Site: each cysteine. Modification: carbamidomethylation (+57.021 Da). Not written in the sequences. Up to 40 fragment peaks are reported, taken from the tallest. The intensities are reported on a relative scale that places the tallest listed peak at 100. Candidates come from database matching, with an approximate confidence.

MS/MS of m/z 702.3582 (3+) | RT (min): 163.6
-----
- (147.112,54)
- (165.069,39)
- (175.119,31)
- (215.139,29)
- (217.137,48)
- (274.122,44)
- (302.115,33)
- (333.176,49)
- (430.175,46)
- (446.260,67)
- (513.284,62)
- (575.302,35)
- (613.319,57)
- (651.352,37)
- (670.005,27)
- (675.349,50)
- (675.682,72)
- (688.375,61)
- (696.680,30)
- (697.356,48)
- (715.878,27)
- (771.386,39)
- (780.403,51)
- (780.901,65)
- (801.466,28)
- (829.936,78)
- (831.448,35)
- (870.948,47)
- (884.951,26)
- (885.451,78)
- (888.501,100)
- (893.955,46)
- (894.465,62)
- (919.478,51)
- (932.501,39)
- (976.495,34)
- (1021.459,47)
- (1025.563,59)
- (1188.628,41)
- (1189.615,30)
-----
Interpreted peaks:
147.11 y1 +K
333.18 y3 +GE
446.26 y4 +L
575.30 y5 +E
688.38 y6 +L
801.47 y7 +L
888.50 y8 +S
1025.56 y9 +H
513.28 y9^2
1188.63 y10 +Y
651.35 y11^2 +L
715.88 y12^2 +E
780.40 y13^2 +E
829.94 y14^2 +V
893.96 y15^2 +Q
771.39 y13-18^2
884.95 y15-18^2
885.45 y15-17^2
302.12 b2-17
430.18 b3-17
696.68 parent-17^3
780.90 y13^2 M+1
Suggested sequence: (+43.01)-M(+15.99)KQVEELYHSLLELGEK
Chance of being right: 98%
PTMs: carbamylation on the N-terminus and oxidation on M1 | Monoisotopic mass: 2104.0511 Da | Precursor mass error: +0.8 ppm | Share of listed intensity explained: 58% | Source protein: Spectrin alpha chain, non-erythrocytic 1 (SPTAN1, Q13813) | Protein's organism: Homo sapiens | Neutral mass: 2104.053 Da

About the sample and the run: Origin (species): Homo sapiens. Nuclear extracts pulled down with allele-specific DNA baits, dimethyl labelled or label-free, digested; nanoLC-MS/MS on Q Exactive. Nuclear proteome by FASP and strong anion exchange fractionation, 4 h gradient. Sample conditions: strain: LoVo. The peptides result from digestion with trypsin. Fragment ions were generated by HCD.